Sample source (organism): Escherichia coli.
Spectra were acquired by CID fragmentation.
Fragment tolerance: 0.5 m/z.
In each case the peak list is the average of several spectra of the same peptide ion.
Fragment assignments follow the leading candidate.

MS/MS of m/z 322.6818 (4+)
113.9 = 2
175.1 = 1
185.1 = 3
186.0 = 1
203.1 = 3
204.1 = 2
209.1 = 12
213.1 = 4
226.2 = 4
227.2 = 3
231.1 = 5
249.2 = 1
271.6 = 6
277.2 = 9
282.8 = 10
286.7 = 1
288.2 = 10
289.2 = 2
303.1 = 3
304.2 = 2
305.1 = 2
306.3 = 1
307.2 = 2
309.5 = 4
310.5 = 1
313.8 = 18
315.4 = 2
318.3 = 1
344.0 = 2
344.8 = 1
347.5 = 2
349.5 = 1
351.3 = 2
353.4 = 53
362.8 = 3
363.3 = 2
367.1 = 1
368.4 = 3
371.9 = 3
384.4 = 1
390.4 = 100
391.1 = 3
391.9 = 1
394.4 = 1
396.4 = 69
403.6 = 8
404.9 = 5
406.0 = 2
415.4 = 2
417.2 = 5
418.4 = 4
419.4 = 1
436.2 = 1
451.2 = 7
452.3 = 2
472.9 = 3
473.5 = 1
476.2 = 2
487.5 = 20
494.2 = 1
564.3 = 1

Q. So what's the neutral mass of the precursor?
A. 1286.698 Da. Working: subtract the proton mass 1.00728 from the m/z, then multiply by 4.

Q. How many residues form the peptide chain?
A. 10 residues.

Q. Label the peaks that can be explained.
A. 390.4 (y9-H2O^3+); 396.4 (y9^3+); 353.4 (y8^3+); 282.8 (y4^2+); 288.2 (y2); 277.2 (y6^3+); 451.2 (y3); 231.1 (b2); 213.1 (b2-H2O); 362.8 (b6^2+); 472.9 (y7^2+); 203.1 (a2); 415.4 (y6^2+); 452.3 (y3 isotope)

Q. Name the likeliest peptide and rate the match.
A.
1) TEIDKHIYLR - very high, 99%

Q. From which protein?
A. NAD-dependent malic enzyme (maeA, P26616), residues 69 to 78.

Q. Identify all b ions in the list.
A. b2 and b6.